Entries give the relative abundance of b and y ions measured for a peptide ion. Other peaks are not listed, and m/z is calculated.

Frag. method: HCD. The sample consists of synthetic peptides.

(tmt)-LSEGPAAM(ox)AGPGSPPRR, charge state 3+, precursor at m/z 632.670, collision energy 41
175.119	430	y1
214.640	10	y3^2+
263.166	160	y4^2+
306.682	30	y5^2+
331.220	10	y2
335.193	10	y6^2+
343.254	160	b1
383.720	270	y7^2+
412.230	190	y8^2+
430.286	120	b2
447.749	120	y9^2+
525.326	140	y4
559.329	230	b3
612.358	30	y5
616.350	999	b4
669.379	60	y6
713.403	60	b5
766.432	150	y7
784.440	490	b6
823.453	130	y8
855.477	380	b7
861.446	10	b16^2+
894.490	80	y9
1002.513	20	b8
1130.571	10	b10

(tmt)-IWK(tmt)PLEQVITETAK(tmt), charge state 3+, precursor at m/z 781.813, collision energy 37
343.254	190	b1
376.276	200	y1
443.799	230	b3^2+
447.313	150	y2
492.326	20	b4^2+
529.334	70	b2
548.361	250	y3
548.868	110	b5^2+
613.389	360	b6^2+
677.403	999	y4
726.953	569	b8^2+
778.451	480	y5
783.495	250	b9^2+
834.018	80	b10^2+
886.591	160	b3
891.535	300	y6
898.540	60	b11^2+
908.053	60	y12^2+
949.064	30	b12^2+
990.603	80	y7
1001.093	100	y13^2+
1096.728	10	b5
1118.662	50	y8
1225.771	30	b6
1247.704	30	y9
1353.829	30	b7
1360.788	10	y10
1452.898	20	b8
1457.841	100	y11
1565.982	10	b9

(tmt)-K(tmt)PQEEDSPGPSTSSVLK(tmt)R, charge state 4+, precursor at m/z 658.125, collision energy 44
175.119	480	y1
266.692	10	y2^2+
294.218	270	b1^2+
323.234	20	y3^2+
342.744	40	b2^2+
372.768	30	y4^2+
401.913	20	y9^3+
406.773	140	b3^2+
416.284	30	y5^2+
453.272	10	y11^3+
459.800	30	y6^2+
471.295	200	b4^2+
510.324	60	y7^2+
532.377	60	y2
535.816	160	b5^2+
553.840	70	y8^2+
587.428	490	b1
593.329	999	b6^2+
602.367	250	y9^2+
630.877	280	y10^2+
636.845	380	b7^2+
645.461	80	y3
679.404	420	y11^2+
685.372	70	b8^2+
713.883	340	b9^2+
722.920	270	y12^2+
744.529	60	y4
780.433	30	y13^2+
805.925	30	b11^2+
812.539	20	b3
819.126	30	b17^3+
831.561	90	y5
844.954	20	y14^2+
909.476	30	y15^2+
918.593	130	y6
941.582	20	b4
943.481	10	b14^2+
1019.641	90	y7
1022.031	80	y17^2+
1070.625	30	b5
1106.673	120	y8
1185.652	150	b6
1203.726	180	y9
1260.747	190	y10
1272.684	100	b7
1357.800	190	y11
1426.758	30	b9
1444.832	80	y12
1559.859	20	y13
1817.944	10	y15
1885.954	30	b14

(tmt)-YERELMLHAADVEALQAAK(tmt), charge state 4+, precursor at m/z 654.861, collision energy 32
224.160	31	y2^2+
323.708	31	y4^2+
376.276	468	y1
434.567	62	b8^3+
447.313	812	y2
458.246	31	b9^3+
481.925	62	b10^3+
518.350	999	y3
520.268	656	b11^3+
553.291	219	b12^3+
582.818	31	b7^2+
596.305	843	b13^3+
619.984	780	b14^3+
646.409	531	y4
651.347	156	b8^2+
657.678	31	b15^3+
686.866	94	b9^2+
700.365	31	b16^3+
722.384	94	b10^2+
724.044	31	b17^3+
759.493	62	y5
779.898	531	b11^2+
829.432	187	b12^2+
893.953	437	b13^2+
929.472	656	b14^2+
986.014	125	b15^2+